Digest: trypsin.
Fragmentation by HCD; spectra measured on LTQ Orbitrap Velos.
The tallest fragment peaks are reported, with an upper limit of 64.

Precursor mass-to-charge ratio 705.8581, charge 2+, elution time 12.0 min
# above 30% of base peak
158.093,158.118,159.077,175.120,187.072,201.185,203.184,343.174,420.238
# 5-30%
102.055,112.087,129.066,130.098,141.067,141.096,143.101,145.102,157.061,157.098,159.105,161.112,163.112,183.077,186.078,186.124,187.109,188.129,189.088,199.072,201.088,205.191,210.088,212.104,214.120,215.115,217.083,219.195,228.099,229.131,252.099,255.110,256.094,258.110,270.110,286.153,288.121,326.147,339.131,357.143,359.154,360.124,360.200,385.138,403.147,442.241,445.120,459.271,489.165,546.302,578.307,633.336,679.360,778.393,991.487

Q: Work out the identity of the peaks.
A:
immonium E	102.055
immonium R-NH3	112.087
y(1)-NH3	158.093
y(1)	175.120
int(VGG)	214.120
y(2)-NH3	229.131
int(GEA)	258.110
int(TGE-H2O)	270.110
y(3)-NH3	286.153
int(TGE)	288.121
y(4)-NH3	343.174
int(TGEA)	359.154
y(4)	360.200
b(1)	420.238
y(5)-NH3	442.241
y(5)	459.271
y(6)	546.302
b(3)	578.307
y(7)	633.336
b(5)	778.393
y(11)	991.487

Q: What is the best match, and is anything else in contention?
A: [iTRAQ8plex]-DTGEASSVGGAR, very strong